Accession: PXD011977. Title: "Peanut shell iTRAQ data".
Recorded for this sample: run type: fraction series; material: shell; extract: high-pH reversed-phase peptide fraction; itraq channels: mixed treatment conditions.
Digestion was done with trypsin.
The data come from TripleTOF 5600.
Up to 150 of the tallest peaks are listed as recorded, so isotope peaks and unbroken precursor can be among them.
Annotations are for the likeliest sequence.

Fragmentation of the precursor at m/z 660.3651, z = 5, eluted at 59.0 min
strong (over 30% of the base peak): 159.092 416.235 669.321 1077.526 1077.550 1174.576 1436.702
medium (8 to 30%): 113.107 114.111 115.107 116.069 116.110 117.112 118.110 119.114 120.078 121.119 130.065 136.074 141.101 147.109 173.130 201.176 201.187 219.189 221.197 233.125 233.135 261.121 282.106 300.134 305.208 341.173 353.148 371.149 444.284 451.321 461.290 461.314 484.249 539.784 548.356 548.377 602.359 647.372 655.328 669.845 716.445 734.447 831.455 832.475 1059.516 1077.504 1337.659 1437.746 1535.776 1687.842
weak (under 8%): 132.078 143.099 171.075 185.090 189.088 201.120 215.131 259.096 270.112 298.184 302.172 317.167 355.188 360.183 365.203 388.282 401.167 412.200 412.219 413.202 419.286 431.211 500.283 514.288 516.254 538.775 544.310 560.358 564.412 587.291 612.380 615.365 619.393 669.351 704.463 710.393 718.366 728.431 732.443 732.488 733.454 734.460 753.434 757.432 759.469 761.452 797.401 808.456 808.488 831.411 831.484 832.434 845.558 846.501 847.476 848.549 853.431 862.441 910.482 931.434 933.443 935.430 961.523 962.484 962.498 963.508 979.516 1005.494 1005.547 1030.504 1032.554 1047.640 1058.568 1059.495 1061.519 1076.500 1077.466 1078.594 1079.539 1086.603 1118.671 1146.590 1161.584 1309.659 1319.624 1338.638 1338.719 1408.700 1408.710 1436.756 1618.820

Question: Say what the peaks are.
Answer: 548.377 [y2]; 734.447 [y3]; 831.484 [y12²⁺]; 461.314 [b1]; 716.445 [b4]; 831.455 [b5]; 416.235 [b5²⁺]; 962.498 [b6]; 1077.526 [b7]; 1174.576 [b8]; 1337.659 [b9]; 669.321 [b9²⁺]; 1436.702 [b10]; 1535.776 [b11]; 862.441 [b13²⁺]; 612.380 [b3-NH3]; 1059.516 [b7-H2O]; 1319.624 [b9-H2O]; 1618.820 [b12-H2O]; 853.431 [b13-H2O²⁺]; 910.482 [b14-NH3²⁺]; 1146.590 [a8]; 1408.710 [a10]; 171.075 [int(TS-H2O)]; 189.088 [int(TS)]; 261.121 [int(PY)]; 302.172 [int(TSL)]; 431.211 [int(DTTI)]; 136.074 [immonium Y]; 159.092 [immonium W]; 113.107 [reporter]; 114.111 [reporter]; 115.107 [reporter]; 116.110 [reporter]; 117.112 [reporter]; 118.110 [reporter]; 119.114 [reporter]; 121.119 [reporter]; 963.508 [b6 iso1]

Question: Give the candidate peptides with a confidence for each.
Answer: [iTRAQ8plex]-RPASN[Deamidated]MDPYVVTSLIADTTILWK[iTRAQ8plex]P, probability 0.95

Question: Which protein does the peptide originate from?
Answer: Glutamine synthetase (Ahy_B05g075516, A0A444Z1D2), residues 334 to 357.

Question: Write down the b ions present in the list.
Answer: b1, b4, b5, b6, b7, b8, b9, b10, b11 and b13.

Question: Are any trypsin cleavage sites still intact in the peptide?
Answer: Missed cleavages: none.